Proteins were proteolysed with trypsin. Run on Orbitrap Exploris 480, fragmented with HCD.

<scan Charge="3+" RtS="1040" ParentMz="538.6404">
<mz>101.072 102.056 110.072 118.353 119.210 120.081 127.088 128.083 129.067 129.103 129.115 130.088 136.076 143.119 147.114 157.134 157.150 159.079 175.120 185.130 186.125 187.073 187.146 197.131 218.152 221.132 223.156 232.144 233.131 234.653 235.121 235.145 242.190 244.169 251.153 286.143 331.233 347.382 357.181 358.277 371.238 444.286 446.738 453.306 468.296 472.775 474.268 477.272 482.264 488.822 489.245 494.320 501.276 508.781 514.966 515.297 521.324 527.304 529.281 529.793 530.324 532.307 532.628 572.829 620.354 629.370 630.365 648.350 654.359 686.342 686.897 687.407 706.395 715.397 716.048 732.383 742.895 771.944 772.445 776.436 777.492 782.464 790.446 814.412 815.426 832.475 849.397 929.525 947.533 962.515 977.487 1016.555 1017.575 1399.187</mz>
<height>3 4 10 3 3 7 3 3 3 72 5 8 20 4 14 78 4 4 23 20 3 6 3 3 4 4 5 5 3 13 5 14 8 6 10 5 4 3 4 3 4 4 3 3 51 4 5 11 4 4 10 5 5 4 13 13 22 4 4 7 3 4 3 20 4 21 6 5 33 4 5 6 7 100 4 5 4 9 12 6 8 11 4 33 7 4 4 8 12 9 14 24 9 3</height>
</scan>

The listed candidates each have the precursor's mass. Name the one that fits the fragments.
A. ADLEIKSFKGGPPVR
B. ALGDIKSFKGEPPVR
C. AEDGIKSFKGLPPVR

Selected: B, ALGDIKSFKGEPPVR.

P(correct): 99%
Fragment annotation: 102.056 [imm. E], 120.081 [imm. F], 129.115 [imm. R], 157.134 [a2+], 159.079 [int(GE-CO)], 175.120 [y1+], 185.130 [b2+], 186.125 [y3++], 187.073 [int(GE)], 197.131 [int(PV)], 234.653 [y4++], 286.143 [int(LGD)], 357.181 [b4+], 371.238 [y3+], 468.296 [y4+], 508.781 [y9++], 572.829 [y10++], 629.370 [y11++], 654.359 [y6+], 686.897 [y12++], 706.395 [y13-H2O++], 715.397 [y13++], 771.944 [y14++], 772.445 [y14++ isotope], 782.464 [y7+], 815.426 [b8-NH3+], 929.525 [y8+], 1016.555 [y9+], 1017.575 [b10+]